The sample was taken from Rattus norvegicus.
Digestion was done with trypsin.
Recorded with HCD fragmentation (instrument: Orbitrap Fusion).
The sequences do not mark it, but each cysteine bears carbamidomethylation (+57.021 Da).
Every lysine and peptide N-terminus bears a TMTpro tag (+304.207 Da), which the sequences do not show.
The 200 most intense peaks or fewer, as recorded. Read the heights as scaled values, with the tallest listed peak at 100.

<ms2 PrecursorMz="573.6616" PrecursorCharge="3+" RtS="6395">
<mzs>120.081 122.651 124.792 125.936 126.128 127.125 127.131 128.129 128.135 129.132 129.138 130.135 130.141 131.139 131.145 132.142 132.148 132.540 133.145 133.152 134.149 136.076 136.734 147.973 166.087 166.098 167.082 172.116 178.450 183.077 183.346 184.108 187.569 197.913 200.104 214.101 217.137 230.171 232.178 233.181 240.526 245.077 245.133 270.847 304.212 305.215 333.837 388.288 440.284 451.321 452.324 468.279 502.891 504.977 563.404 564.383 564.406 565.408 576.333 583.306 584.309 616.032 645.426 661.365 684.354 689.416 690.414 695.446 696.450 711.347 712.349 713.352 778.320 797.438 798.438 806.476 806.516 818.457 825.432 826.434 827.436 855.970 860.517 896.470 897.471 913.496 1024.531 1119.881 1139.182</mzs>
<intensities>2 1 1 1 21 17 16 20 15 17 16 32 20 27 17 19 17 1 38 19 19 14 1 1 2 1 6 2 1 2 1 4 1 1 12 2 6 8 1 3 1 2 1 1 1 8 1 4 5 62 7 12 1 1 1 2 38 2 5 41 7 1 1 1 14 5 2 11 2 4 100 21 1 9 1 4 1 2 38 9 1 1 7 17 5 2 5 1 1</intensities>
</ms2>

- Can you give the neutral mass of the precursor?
  That works out to 1717.963 Da: (m/z − 1.00728) × 3.

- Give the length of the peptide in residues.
  It has 9 residues.

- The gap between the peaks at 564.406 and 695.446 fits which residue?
  Between the peaks lies a gap of 131.040, matching methionine (M), for which the residue mass is 131.040.

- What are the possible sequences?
  * YDELAQMLK - 0.99

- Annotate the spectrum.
  reporter ion: 126.128
reporter ion: 127.125
reporter ion: 127.131
reporter ion: 128.129
reporter ion: 128.135
reporter ion: 129.132
reporter ion: 129.138
reporter ion: 130.135
reporter ion: 130.141
reporter ion: 131.139
reporter ion: 131.145
reporter ion: 132.142
reporter ion: 132.148
reporter ion: 133.145
reporter ion: 133.152
reporter ion: 134.149
Y immonium: 136.076
internal-AQ: 200.104
internal-ML-CO: 217.137
internal-DE: 245.077
internal-ML: 245.133
intact tag: 305.215
a1: 440.284
y1: 451.321
y1+i: 452.324
b1: 468.279
y2: 564.406
y2+i: 565.408
b2: 583.306
b2+i: 584.309
a3: 684.354
y3: 695.446
y3+i: 696.450
b3: 712.349
b3+i: 713.352
a4: 797.438
a4+i: 798.438
y4-NH3: 806.476
b4: 825.432
b4+i: 826.434
b4+2i: 827.436
b5: 896.470
b5+i: 897.471
b6: 1024.531

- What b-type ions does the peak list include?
  b1, b2, b3, b4, b5 and b6.

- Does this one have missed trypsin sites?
  None present.